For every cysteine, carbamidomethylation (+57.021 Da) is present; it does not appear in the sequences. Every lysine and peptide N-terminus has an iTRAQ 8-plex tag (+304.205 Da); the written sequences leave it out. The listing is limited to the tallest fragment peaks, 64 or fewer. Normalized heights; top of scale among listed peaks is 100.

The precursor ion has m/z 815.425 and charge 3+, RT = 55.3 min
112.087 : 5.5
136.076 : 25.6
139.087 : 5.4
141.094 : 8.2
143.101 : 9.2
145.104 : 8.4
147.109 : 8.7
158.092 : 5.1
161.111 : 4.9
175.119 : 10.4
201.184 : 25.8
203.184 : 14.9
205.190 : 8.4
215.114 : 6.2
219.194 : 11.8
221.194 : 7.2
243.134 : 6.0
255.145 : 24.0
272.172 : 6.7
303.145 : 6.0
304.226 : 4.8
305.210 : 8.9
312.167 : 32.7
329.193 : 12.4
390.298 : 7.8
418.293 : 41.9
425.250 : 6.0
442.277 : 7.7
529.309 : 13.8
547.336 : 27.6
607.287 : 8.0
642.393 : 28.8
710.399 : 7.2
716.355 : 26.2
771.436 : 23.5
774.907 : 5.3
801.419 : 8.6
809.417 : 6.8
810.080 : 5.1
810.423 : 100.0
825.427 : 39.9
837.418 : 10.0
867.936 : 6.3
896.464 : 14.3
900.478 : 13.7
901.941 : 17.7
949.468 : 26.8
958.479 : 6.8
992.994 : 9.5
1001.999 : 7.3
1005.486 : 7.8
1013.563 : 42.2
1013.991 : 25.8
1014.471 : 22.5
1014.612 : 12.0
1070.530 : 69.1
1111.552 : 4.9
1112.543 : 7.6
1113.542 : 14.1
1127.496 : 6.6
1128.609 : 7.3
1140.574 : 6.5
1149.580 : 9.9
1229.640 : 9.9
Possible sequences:
1) LEYDAYRTDLEELSLGPR, secure
Modified residues: only the fixed ones
Formula: C101[13C]7H170N27[15N]O36
Explained intensity: 69%
Backbone bonds with an ion: 15 of 17
Measured neutral mass: 2443.253 Da
What each peak is: [(112.087, "Imm-R-NH3"), (136.076, "Imm-Y"), (158.092, "y1-NH3"), (175.119, "y1"), (243.134, "int. LE"), (255.145, "y2-NH3"), (272.172, "y2"), (305.210, "tag ion"), (312.167, "y3-NH3"), (329.193, "y3"), (390.298, "a1"), (418.293, "b1"), (425.250, "y4-NH3"), (442.277, "y4"), (529.309, "y5"), (547.336, "b2"), (642.393, "y6"), (710.399, "b3"), (716.355, "b9^2+"), (771.436, "y7"), (774.907, "y13^2+"), (801.419, "y14-H2O^2+"), (809.417, "prec-H2O^3+"), (810.423, "y14^2+"), (825.427, "b4"), (837.418, "b11^2+"), (867.936, "y15^2+"), (896.464, "b5"), (900.478, "y8"), (901.941, "b12^2+"), (949.468, "y16^2+"), (958.479, "b13^2+"), (992.994, "b14-H2O^2+"), (1001.999, "b14^2+"), (1013.563, "y9"), (1013.991, "y17^2+"), (1229.640, "y11")]

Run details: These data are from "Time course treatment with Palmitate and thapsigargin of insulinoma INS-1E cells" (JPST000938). Species of origin: Rattus rattus. The sample: material: INS-1E insulinoma cells; strain: INS-1E. Peptides were generated by digestion with trypsin. Setup: LTQ Orbitrap Velos, HCD.